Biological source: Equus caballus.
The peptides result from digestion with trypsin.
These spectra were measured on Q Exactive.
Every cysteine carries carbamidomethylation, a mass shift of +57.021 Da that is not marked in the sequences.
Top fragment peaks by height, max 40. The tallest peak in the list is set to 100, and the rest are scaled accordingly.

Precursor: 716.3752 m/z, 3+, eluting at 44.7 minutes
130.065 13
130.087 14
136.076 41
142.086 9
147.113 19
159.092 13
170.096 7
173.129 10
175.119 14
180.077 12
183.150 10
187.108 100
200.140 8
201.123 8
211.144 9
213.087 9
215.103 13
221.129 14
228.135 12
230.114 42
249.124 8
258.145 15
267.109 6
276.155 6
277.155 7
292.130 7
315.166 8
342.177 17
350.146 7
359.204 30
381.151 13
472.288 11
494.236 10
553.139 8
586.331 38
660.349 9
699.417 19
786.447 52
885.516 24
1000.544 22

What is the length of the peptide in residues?
19 amino acid residues.

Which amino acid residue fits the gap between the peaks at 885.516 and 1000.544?
Gap: 115.028 | Match: aspartate (D) | Residue mass: 115.027

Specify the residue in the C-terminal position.
Arginine (R).

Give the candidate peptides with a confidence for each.
DVPDHKDLNLDVSINLPSR (high)

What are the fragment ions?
{"175.12": "y(1) +R", "359.20": "y(3) +PS", "472.29": "y(4) +L", "586.33": "y(5) +N", "699.42": "y(6) +I", "786.45": "y(7) +S", "885.52": "y(8) +V", "1000.54": "y(9) +D", "215.10": "b(2) +DV", "342.18": "y(3)-NH3", "228.14": "y(4)-NH3 2+", "187.11": "a(2)", "173.13": "SI-CO internal", "183.15": "LP-CO internal", "201.12": "SI internal", "211.14": "LP internal", "213.09": "PD internal", "315.17": "SIN internal", "350.15": "PDH internal"}

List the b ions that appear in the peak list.
b2.

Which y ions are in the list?
y1, y3, y4, y5, y6, y7, y8 and y9.

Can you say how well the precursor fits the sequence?
The error is +0.9 ppm relative to the theoretical m/z of 716.3746.